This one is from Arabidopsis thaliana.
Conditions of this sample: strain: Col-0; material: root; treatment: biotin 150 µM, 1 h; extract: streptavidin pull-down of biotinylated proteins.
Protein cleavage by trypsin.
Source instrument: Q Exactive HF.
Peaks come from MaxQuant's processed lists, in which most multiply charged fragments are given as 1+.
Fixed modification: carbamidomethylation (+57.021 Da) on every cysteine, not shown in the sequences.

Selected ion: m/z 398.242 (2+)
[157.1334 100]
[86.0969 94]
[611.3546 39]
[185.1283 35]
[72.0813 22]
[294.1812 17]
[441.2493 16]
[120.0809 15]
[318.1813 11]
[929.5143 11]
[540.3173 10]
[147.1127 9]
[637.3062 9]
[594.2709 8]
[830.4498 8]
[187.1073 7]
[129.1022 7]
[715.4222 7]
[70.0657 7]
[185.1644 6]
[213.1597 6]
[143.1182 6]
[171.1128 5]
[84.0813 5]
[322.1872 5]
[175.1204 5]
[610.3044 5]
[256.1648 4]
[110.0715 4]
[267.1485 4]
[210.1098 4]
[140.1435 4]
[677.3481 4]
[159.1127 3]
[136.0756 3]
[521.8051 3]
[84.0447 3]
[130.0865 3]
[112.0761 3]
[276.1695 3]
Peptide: ALAVFFK
How sure: secure, 99%
Modifications: none; Theoretical neutral mass: 794.4691 Da; Explained intensity: 77%; Bond coverage: 5 of 6; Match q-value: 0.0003
Marked peaks:
[157.1334 100] = a2
[86.0969 94] = L/I immonium
[611.3546 39] = y5
[185.1283 35] = b2
[72.0813 22] = V immonium
[294.1812 17] = y2
[441.2493 16] = y3
[120.0809 15] = F immonium
[318.1813 11] = AVF internal
[929.5143 11] = none
[540.3173 10] = y4
[147.1127 9] = y1
[637.3062 9] = none
[594.2709 8] = none
[830.4498 8] = none
[187.1073 7] = none
[129.1022 7] = y1-H2O
[715.4222 7] = none
[70.0657 7] = none
[185.1644 6] = none
[213.1597 6] = none
[143.1182 6] = AV-CO internal
[171.1128 5] = AV internal
[84.0813 5] = K-NH3 immonium
[322.1872 5] = none
[175.1204 5] = none
[610.3044 5] = none
[256.1648 4] = b3
[110.0715 4] = none
[267.1485 4] = none
[210.1098 4] = none
[140.1435 4] = none
[677.3481 4] = none
[159.1127 3] = none
[136.0756 3] = none
[521.8051 3] = none
[84.0447 3] = none
[130.0865 3] = y1-NH3
[112.0761 3] = none
[276.1695 3] = y2-H2O